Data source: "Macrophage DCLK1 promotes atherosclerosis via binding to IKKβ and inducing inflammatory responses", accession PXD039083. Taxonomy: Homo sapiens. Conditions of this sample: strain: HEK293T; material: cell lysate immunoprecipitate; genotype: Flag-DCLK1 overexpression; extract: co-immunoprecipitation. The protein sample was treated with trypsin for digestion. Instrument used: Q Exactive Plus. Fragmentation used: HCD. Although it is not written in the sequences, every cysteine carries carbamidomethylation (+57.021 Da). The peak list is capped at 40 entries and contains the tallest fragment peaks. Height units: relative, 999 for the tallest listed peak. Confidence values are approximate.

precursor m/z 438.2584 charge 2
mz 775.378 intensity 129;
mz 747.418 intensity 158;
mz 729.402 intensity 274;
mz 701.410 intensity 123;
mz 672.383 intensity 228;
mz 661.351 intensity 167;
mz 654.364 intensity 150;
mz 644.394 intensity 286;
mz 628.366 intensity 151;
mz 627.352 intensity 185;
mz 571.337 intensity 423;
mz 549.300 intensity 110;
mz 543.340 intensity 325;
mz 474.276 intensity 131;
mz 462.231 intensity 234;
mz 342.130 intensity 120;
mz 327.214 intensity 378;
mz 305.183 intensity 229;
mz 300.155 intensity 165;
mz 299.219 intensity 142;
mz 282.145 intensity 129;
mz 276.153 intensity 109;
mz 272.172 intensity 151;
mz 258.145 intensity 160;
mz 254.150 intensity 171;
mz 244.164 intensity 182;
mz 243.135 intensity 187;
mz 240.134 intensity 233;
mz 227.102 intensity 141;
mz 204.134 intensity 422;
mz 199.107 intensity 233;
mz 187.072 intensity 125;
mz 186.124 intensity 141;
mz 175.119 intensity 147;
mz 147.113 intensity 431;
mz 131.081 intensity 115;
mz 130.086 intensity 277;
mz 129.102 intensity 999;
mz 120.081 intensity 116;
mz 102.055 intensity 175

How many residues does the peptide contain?
Length: 8 residues.

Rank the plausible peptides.
RGIPFTGK [almost certain]

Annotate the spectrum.
y1-H2O 129.102
y1 147.113
b5 571.337
y2 204.134
b3 327.214
a5 543.340
y1-NH3 130.086
b7 729.402
y3 305.183
b6 672.383
b6-H2O 654.364
a3 299.219
y2-H2O 186.124
a7 701.410
imm. F 120.081
y5 549.300

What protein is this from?
Alpha-2-macroglobulin (A2M, Q7SIH1, Bos taurus), residues 361 to 368.

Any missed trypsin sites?
1 (after R1).

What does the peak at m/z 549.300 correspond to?
The ion observed at m/z 549.300 is y5. It represents the last 5 residues (PFTGK), charge 1+.

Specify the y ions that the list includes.
y1, y2, y3 and y5.